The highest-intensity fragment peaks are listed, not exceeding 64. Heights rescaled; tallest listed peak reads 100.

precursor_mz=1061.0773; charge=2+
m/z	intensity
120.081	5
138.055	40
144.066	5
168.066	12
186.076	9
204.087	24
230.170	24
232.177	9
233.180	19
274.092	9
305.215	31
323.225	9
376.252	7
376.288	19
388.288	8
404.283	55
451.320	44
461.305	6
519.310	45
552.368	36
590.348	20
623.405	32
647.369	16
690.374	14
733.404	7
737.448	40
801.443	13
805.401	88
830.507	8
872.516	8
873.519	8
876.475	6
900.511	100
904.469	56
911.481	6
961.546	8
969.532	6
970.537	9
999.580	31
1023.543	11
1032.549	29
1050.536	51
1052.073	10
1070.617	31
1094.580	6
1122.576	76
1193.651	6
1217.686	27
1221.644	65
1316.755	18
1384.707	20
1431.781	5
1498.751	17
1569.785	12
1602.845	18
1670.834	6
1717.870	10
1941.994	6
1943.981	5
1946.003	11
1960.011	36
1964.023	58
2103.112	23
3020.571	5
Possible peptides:
* [TMTpro]-VDGNDVFAVYNATK[TMTpro] - 99%
Chemical formula: C83[13C]14H151N19[15N]4O29
Monoisotopic mass: 2120.1399 Da
Matched intensity: 64%
Cleavages seen: 12 of 13
Source protein: 2-oxoisovalerate dehydrogenase subunit alpha, mitochondrial (Bckdha, P11960)
Taxon: Rattus norvegicus
Fragment ions:
ion	m/z
imm. F	120.081
whole tag	305.215
a1	376.288
b1	404.283
y1	451.320
b2	519.310
y2	552.368
y3	623.405
b4	690.374
y4	737.448
b5	805.401
a6	876.475
y5	900.511
b6	904.469
y6	999.580
parent-H2O 2+	1052.073
y7	1070.617
a8	1094.580
b8	1122.576
a9	1193.651
y8	1217.686
b9	1221.644
y9	1316.755
b10	1384.707
y10	1431.781
b11	1498.751
b12	1569.785
y12	1602.845
b13	1670.834
y13	1717.870

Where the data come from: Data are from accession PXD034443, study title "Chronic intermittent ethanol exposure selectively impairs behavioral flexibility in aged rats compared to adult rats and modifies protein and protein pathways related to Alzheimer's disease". Sampled organism(s): Rattus norvegicus. For digestion, trypsin was used. The mass spectrometer was Q Exactive HF.